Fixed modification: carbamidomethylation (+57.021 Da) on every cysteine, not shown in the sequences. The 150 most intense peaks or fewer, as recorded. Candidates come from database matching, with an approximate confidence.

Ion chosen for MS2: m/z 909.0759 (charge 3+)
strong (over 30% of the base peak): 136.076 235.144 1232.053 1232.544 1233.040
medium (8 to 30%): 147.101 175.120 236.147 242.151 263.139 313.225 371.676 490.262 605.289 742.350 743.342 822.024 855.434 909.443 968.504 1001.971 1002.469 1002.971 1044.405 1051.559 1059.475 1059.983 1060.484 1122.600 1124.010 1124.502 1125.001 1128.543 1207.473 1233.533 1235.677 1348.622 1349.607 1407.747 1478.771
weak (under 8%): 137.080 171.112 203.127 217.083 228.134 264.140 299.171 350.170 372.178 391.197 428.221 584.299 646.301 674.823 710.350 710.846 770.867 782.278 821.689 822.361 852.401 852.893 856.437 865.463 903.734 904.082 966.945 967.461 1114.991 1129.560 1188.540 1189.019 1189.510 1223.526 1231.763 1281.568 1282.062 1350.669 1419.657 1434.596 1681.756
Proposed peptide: YVSEEDALDYVAGYCIIHDVSER with a sodium ion in place of a proton (+21.982 Da) (unlocalised) (90%)
Protein: Fumarylacetoacetate hydrolase family protein (BruAb1_0239, Q57FD8)
Neutral mass: 2724.206 Da
Interpreted peaks:
* 136.076 = Y immonium
* 137.080 = Y immonium iso1
* 171.112 = internal-VA
* 175.120 = y_1
* 217.083 = internal-SE
* 228.134 = internal-VAG
* 235.144 = a_2
* 236.147 = a_2 iso1
* 263.139 = b_2
* 264.140 = b_2 iso1
* 350.170 = b_3
* 371.676 = y_6²⁺
* 372.178 = y_6²⁺ iso1
* 391.197 = y_3
* 428.221 = y_7²⁺
* 490.262 = y_4
* 605.289 = y_5
* 646.301 = y_10²⁺
* 674.823 = y_11²⁺
* 710.350 = y_12²⁺
* 710.846 = y_12²⁺ iso1
* 742.350 = y_6
* 855.434 = y_7
* 856.437 = y_7 iso1
* 968.504 = y_8
* 1001.971 = y_17²⁺
* 1002.469 = y_17²⁺ iso1
* 1002.971 = y_17²⁺ iso2
* 1044.405 = b_9
* 1059.475 = y_18²⁺
* 1059.983 = y_18²⁺ iso1
* 1060.484 = y_18²⁺ iso2
* 1114.991 = y_19-H2O²⁺
* 1124.010 = y_19²⁺
* 1124.502 = y_19²⁺ iso1
* 1125.001 = y_19²⁺ iso2
* 1128.543 = y_9
* 1188.540 = y_20²⁺
* 1207.473 = b_10
* 1223.526 = y_21-NH3²⁺
* 1232.053 = y_21²⁺
* 1281.568 = y_22²⁺
* 1282.062 = y_22²⁺ iso1
* 1348.622 = y_11
* 1419.657 = y_12
* 1434.596 = b_13

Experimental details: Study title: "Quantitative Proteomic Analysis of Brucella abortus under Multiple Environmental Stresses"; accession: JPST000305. The origin of the sample is Brucella abortus. Sample conditions: strain: 104-M; material: cells. Protease: trypsin. Data were collected on Q Exactive.